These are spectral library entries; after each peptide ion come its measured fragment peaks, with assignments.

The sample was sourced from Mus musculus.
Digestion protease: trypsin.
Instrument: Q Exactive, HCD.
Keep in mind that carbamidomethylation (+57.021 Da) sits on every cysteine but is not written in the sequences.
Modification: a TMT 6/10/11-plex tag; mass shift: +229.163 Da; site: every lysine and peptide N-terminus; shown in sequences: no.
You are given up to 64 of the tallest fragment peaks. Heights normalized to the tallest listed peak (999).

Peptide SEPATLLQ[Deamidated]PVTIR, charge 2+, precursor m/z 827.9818
110.072,54
112.087,47 imm R-NH3
116.071,57
120.081,57
158.093,107 y1-NH3
169.097,52 int PA
169.134,176 int PV-CO
173.150,84
175.119,556 y1
175.157,52
176.160,88
186.153,102
187.144,267 int TL-CO
188.160,113
197.129,164 int PV
215.139,157 int TL
230.170,940 intact tag
243.134,53 int LQ[Deamidated]
252.134,101 int PAT-H2O
270.145,93 int PAT
271.177,74 y2-NH3
280.165,175 int PVT-H2O
287.191,60
288.203,102 y2
289.208,368 a1
298.176,180 int PVT
299.194,60
317.202,720 b1
372.225,75 y3-NH3
376.277,49
389.251,69 y3
393.250,55
400.240,73
405.731,82
418.250,715 a2
428.235,90 b2-H2O
446.245,918 b2
541.345,54
543.298,95 b3
568.345,118 y5-NH3
585.372,999 y5
586.339,54 a4
614.335,145 b4
625.354,64 int PATLLQ[Deamidated]
671.355,51
687.389,62 a5
697.372,197 b5-H2O
714.418,59 y6
715.381,274 b5
800.473,67
810.458,78 b6-H2O
819.481,60
940.584,78 y8
941.550,192 b7
1041.629,59 y9
1042.619,65
1070.594,271 b8
1165.696,64
1209.722,450 y11
1426.791,65
1497.833,103
1498.835,140
1499.842,158
1500.843,171
Assignment confidence: 0.99

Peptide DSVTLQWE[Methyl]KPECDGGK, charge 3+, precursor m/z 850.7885
100.104,27
110.072,24
159.092,60 imm W
175.119,52
175.156,24
176.160,63
186.153,48
188.160,97
199.108,26 int PE-CO
227.103,24 int PE
229.167,26
230.171,999 intact tag
248.181,64
273.213,84
301.244,42
313.244,50
329.239,67
345.197,213 b1
376.276,144 y1
400.276,49
404.235,69 a2
414.219,27 b2-H2O
432.230,193 b2
433.297,52 y2
470.760,36
489.319,35
490.319,481 y3
503.303,111 a3
513.361,24
531.299,155 b3
588.319,41 y4-NH3
605.350,58 y4
614.336,90 b4-H2O
632.346,216 b4
636.875,23
674.869,67 y8++
687.403,27 int WE[Methyl]K
701.399,24
717.434,41 a5
727.420,47 b5-H2O
745.431,144 b5
746.900,26
762.456,50
765.377,83 y5
766.449,92
780.445,121 b9++
815.460,26 int QWE[Methyl]K
834.347,41
839.437,45 y10++
845.118,27 prec-NH3+++
859.417,25
873.489,236 b6
894.419,27 y6
928.537,23
960.009,23 y12++
991.473,404 y7
1010.531,24 y13++
1031.024,48 b13++
1059.569,63 b7
1196.619,23
1197.120,50
1202.626,53 b8
1219.658,38
1402.755,26
Assignment confidence: 0.90

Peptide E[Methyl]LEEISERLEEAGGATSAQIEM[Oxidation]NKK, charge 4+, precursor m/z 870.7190
110.072,39
120.081,56
176.160,52
186.153,40
188.160,36
217.082,35
230.170,597 intact tag
345.235,49 a1
356.157,37
367.271,35 y2++
373.229,147 b1
376.276,219 y1
424.293,44 y3++
465.811,110
486.312,61 b2
530.332,69
586.874,48
615.354,82 b3
617.365,63
650.905,42
686.424,48
729.936,45
736.394,61 b10++
736.899,71 b10++ isotope
744.399,137 b4
773.489,35
781.770,38
800.918,86 b11++
836.432,40 b12++
837.457,46
837.710,57
840.438,80
847.583,37 y3
850.466,51
850.717,48
850.966,90
851.217,69
854.469,72
854.719,536 prec-CH4SO++++
854.970,999 prec-CH4SO++++ isotope
855.220,827 prec-CH4SO++++ 2nd isotope
857.485,81 b5
864.945,45 b13++
867.468,47
873.007,46
893.458,76 b14++
908.523,78
928.975,89 b15++
930.614,84 y4-CH4SO
979.498,41 b16++
1014.013,48 b17-H2O++
1015.885,50
1058.533,50 b18++
1059.655,84 y5-CH4SO
1063.237,50
1074.558,36
1081.247,59
1086.583,59
1086.915,143
1122.565,61 b19++
1172.740,41 y6-CH4SO
1212.626,35 b8-NH3
1243.625,35 b21++
1553.305,34
Assignment confidence: 0.90

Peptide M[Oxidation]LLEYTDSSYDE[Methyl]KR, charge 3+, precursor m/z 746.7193
136.076,391 imm Y
158.092,46 y1-NH3
173.150,45
175.119,274 y1
176.160,50
186.153,67
188.160,94
217.082,44
230.171,999 intact tag
285.213,111
313.208,240
331.218,64
338.222,503 y3++
359.213,135
372.282,60
376.276,129
377.206,72 b1
395.735,48 y4++
398.298,59
426.292,267 b2-CH4SO
430.286,49
458.283,75
463.308,46
490.290,49 b2
518.314,43
539.376,204 b3-CH4SO
545.313,65
564.299,639 y7++
576.392,62
603.374,47 b3
604.387,81
615.402,63
616.351,105 int DE[Methyl]K
625.382,75
634.387,95
640.425,45
658.411,59 y3-NH3
659.331,42
668.419,361 b4-CH4SO
675.434,95 y3
683.338,58
698.435,361
702.360,122
725.385,396 prec-CH4SO+++
725.719,580 prec-CH4SO+++ isotope
730.433,43
732.420,59 b4
748.443,553
753.868,70 y10++
754.371,74 y10++ isotope
773.434,47 y4-NH3
779.416,110 int YDE[Methyl]K
831.481,99 b5-CH4SO
892.500,68
970.467,54
972.478,55
973.479,96
1000.503,51
1009.014,139
1038.604,52
1047.558,154 b7-CH4SO
1127.594,57 y7
1137.672,47
1340.763,71
Assignment confidence: 0.90